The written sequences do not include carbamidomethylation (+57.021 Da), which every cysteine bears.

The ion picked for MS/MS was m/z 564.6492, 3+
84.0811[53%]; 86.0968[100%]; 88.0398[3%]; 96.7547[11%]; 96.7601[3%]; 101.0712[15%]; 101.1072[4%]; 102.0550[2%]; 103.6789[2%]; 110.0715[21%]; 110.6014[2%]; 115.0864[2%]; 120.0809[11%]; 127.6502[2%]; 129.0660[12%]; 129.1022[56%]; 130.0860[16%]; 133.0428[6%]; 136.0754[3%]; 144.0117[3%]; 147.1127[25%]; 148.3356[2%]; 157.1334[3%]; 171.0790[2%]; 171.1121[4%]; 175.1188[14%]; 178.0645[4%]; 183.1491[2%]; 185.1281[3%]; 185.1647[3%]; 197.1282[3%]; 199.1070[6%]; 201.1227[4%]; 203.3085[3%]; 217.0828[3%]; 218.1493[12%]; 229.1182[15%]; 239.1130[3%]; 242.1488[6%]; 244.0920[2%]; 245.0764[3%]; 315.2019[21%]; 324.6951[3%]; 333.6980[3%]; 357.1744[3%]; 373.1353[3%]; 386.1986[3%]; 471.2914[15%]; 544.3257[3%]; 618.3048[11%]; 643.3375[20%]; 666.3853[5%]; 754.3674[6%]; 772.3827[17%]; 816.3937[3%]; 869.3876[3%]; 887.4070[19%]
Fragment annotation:
147.11 → y1
218.15 → y2
315.20 → y3
666.39 → y6
333.70 → y6(2+)
618.30 → b6
816.39 → b8
129.10 → y1-H2O
130.09 → y1-NH3
201.12 → y2-NH3
324.70 → y6-H2O(2+)
101.11 → a1
84.08 → Imm-K-NH3
86.10 → Imm-L/I
88.04 → Imm-D
110.07 → Imm-H
Plausible peptides:
1. KADTTTPTPIHTIPAK (90%)
Modifications: none; Elemental formula: C75H126N20O24; Theoretical neutral mass: 1690.9254 Da; Matched intensity: 58%; Bonds covered: 6 of 15; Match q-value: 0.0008; Protein match: Uncharacterized protein (TRIADDRAFT_20501, B3RN78); Position in protein: 127-142; Stretches of unproven order: K1-T6, P7-T8, P9-I10, H11-I13

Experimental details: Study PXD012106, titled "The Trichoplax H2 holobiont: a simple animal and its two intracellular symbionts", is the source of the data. Sample origin: Trichoplax sp. H2. Recorded for this sample: material: whole animals. Peptides were generated by digestion with trypsin. Instrument: Q Exactive (fragmentation by HCD).